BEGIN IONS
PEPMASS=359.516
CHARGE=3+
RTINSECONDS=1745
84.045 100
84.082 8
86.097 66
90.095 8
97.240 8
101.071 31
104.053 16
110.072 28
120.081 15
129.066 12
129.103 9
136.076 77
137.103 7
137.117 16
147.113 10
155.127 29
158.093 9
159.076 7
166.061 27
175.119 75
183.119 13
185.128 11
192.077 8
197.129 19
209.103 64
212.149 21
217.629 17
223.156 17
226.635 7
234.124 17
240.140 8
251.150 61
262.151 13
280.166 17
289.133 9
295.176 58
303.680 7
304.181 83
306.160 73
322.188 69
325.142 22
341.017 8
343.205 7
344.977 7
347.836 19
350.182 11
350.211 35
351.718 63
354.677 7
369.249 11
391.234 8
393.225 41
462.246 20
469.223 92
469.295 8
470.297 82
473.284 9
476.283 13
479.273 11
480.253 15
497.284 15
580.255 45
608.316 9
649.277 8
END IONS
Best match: AHLASQYMR
Confidence: 0.99
Alternatives: none found
Modified residues: none
Theoretical neutral mass: 1075.5233 Da
Explained intensity: 55%
Bond coverage: 7 of 8
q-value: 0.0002
Precursor neutral mass: 1075.526 Da
Stretches of unproven order: A1-H2
Peak assignments:
imm Q-17: 84.045
imm L/I: 86.097
imm Q: 101.071
imm M: 104.053
imm H: 110.072
imm Y: 136.076
y1-17: 158.093
int. AS: 159.076
y1: 175.119
int. LA: 185.128
b2: 209.103
int. HL-28: 223.156
int. HL: 251.150
y2-17: 289.133
y2: 306.160
b3: 322.188
b4: 393.225
b5-18: 462.246
y3: 469.223
b5: 480.253
y4-17: 580.255
b6: 608.316

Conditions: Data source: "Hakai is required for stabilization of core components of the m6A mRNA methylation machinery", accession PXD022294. The sample originates from Drosophila melanogaster. Sample conditions: strain: S2R+; material: cells; silac mix: Hakai knockdown (heavy) vs lacZ control knockdown (light), forward. The protease used was trypsin. Setup: Q Exactive Plus, HCD.